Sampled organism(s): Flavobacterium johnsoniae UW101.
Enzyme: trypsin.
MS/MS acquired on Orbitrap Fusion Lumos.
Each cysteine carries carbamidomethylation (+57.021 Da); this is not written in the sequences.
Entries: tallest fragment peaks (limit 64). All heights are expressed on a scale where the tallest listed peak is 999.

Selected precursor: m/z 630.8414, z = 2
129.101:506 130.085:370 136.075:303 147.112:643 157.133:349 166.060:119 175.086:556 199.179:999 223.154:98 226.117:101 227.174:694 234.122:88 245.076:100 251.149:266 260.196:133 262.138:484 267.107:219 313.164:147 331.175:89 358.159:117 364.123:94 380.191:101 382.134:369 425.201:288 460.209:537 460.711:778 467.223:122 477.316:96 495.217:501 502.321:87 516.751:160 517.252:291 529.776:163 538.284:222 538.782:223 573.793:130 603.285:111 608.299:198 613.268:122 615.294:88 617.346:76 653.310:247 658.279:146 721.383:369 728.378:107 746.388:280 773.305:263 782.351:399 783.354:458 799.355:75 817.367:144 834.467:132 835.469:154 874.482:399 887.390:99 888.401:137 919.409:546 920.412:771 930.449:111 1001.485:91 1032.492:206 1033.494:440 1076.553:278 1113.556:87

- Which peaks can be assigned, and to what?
  147.112	y1
260.196	y2
502.321	y4
617.346	y5
746.388	y6
874.482	y7
1076.553	y8
538.782	y8²⁺
888.401	b7
1001.485	b8
129.101	y1-H2O
130.085	y1-NH3
728.378	y6-H2O
529.776	y8-H2O²⁺
157.133	a2
358.159	int. DEL

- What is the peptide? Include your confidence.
  1) AIW(+15.99)KEDELLK, probability 0.90

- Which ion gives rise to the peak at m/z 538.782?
  It is y8²⁺ at m/z 538.782: the last 8 residues (WKEDELLK), charge 2+.

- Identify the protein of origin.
  Biotin carboxylase (Fjoh_0644, A5FM87), residues 170 to 179.

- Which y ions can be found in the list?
  y1, y2, y4, y5, y6, y7 and y8.